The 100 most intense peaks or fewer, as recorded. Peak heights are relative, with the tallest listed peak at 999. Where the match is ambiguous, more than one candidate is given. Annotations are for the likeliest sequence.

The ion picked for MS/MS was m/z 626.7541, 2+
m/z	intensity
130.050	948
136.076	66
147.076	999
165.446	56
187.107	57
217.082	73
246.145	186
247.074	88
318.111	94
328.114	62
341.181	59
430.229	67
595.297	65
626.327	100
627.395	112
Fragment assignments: 147.076 y1; 246.145 y2; 247.074 b2; 318.111 b3; 130.050 y1-NH3; 217.082 TD internal
ID: MDASQEETDVQ (prob. 80%)

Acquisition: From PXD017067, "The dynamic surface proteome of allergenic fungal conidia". Live conidia washed in ammonium bicarbonate, shaved with trypsin for 5 min, filtered and dried; secreted proteins purified by C4 SPE and digested. Nano-RSLC C18 reversed-phase, Q Exactive Plus/HF, positive mode, Top10 DDA with HCD. Sample conditions: material: resting conidia. Protease for the digest: trypsin.